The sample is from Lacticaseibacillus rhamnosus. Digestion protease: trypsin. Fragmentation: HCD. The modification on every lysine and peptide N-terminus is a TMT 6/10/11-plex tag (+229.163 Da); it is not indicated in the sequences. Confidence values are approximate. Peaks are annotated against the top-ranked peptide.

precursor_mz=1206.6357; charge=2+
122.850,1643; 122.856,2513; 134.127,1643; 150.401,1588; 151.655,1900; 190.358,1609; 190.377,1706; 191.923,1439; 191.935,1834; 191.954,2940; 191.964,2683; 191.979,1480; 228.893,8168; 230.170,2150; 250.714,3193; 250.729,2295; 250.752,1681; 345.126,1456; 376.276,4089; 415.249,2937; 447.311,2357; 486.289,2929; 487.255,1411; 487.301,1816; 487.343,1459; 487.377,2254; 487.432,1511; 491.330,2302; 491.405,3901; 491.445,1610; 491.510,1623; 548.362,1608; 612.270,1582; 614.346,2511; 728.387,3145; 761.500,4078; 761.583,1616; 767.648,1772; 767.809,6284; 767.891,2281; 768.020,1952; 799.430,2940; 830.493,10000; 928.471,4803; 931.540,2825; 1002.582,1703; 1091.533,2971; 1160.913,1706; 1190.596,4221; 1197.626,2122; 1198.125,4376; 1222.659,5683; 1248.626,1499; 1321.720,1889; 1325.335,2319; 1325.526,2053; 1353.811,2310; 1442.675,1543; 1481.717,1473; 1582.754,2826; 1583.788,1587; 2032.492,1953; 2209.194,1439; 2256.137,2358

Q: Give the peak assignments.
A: y1 at 376.276; y2 at 447.311; y3 at 548.362; y6 at 830.493; y7 at 931.540; y8 at 1002.582; y10 at 1222.659; y11 at 1321.720; b2 at 415.249; b3 at 486.289; b4 at 614.346; b5 at 728.387; b6 at 799.430; b7 at 928.471; b8 at 1091.533; b9 at 1190.596; b12 at 1481.717; b13 at 1582.754; p-H2O²⁺ at 1197.626; p-NH3²⁺ at 1198.125; whole tag at 230.170

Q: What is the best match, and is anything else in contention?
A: NAAQNAEYVGYATPNATAK
Probability correct: 99%
Alternative assignments: none in contention

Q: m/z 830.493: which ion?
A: The signal at m/z 830.493 is annotated y6: the last 6 residues (PNATAK), charge 1+.

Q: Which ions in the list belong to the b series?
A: b2, b3, b4, b5, b6, b7, b8, b9, b12 and b13.